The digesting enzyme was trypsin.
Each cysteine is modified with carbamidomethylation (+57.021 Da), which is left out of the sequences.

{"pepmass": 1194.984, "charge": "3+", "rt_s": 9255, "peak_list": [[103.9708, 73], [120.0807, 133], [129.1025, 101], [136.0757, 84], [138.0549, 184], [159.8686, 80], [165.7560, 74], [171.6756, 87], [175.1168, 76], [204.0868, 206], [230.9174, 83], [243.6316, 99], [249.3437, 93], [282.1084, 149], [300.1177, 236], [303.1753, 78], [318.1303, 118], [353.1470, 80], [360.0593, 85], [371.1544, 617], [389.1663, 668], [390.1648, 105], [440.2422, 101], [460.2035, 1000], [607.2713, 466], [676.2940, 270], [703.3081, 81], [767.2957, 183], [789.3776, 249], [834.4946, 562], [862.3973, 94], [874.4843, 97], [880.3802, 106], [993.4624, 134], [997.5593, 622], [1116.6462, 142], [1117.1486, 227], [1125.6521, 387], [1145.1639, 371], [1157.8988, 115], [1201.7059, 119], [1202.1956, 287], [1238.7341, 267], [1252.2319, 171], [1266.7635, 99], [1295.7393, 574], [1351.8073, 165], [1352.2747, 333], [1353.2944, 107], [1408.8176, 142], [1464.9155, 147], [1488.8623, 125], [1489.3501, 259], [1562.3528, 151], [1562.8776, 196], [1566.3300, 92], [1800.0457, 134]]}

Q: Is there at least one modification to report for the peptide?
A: Yes, report acetylation on the N-terminus.

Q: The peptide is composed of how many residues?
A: The peptide has 32 residues.

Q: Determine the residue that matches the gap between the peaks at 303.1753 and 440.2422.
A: The interval measures 137.0669 and matches histidine (H), residue mass 137.0589.

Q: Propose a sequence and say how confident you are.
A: [Acetyl]-SSTAAFCLLSTLGGYLVTSFLLLKYPALLHQR
Posterior probability: 99%

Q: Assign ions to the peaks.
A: 120.0807 -> imm F; 136.0757 -> imm Y; 175.1168 -> y1+; 300.1177 -> b3-H2O+; 303.1753 -> y2+; 318.1303 -> b3+; 371.1544 -> b4-H2O+; 389.1663 -> b4+; 440.2422 -> y3+; 460.2035 -> b5+; 607.2713 -> b6+; 767.2957 -> b7+; 834.4946 -> y7+; 880.3802 -> b8+; 993.4624 -> b9+; 997.5593 -> y8+; 1116.6462 -> y19++; 1117.1486 -> y19++ M+1; 1125.6521 -> y9+; 1145.1639 -> y20++; 1201.7059 -> y21++; 1238.7341 -> y10+; 1252.2319 -> y22++; 1295.7393 -> y23++; 1351.8073 -> y11+; 1352.2747 -> y24++; 1408.8176 -> y25++; 1464.9155 -> y12+; 1488.8623 -> y26++; 1562.3528 -> y27++; 1800.0457 -> y15+

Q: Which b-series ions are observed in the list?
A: b3, b4, b5, b6, b7, b8 and b9.